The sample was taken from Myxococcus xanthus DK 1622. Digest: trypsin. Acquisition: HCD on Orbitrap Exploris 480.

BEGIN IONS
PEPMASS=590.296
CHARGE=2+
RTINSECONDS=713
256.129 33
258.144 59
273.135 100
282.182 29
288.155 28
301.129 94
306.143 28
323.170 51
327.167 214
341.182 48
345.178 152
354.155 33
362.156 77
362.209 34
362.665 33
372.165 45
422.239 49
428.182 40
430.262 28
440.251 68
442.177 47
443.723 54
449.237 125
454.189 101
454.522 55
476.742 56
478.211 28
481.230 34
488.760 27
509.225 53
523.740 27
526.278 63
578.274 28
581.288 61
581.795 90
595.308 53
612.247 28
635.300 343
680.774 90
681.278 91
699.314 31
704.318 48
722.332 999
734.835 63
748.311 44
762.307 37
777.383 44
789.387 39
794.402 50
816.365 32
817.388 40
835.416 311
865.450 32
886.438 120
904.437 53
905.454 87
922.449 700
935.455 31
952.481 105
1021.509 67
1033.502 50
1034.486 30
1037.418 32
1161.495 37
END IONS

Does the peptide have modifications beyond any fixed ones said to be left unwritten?
No modifications to list.

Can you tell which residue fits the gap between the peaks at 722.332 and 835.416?
Difference 113.084, in line with leucine or isoleucine (L/I) (residue mass 113.084).

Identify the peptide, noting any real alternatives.
ASVSISGESGTGK
Match confidence: 99%

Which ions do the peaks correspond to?
722.332 y_8 | 922.449 y_10 | 635.300 y_7 | 835.416 y_9 | 327.167 b_4-18 | 345.178 b_4 | 449.237 y_5 | 440.251 b_5-18 | 1021.509 y_11 | 581.288 precursor-18(2+) | 258.144 b_3 | 904.437 y_10-18 | 704.318 y_8-18 | 362.209 y_4 | 578.274 y_6 | 288.155 y_3-17

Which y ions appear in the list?
y4, y5, y6, y7, y8, y9, y10 and y11.

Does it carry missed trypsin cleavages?
None.

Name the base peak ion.
At m/z 722.332: y_8, corresponding to the last 8 residues (SGESGTGK), charge 1+.

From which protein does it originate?
Sigma-54 dependent DNA-binding reponse regulator Nla6 (nla6, Q1D552), residues 165 to 177.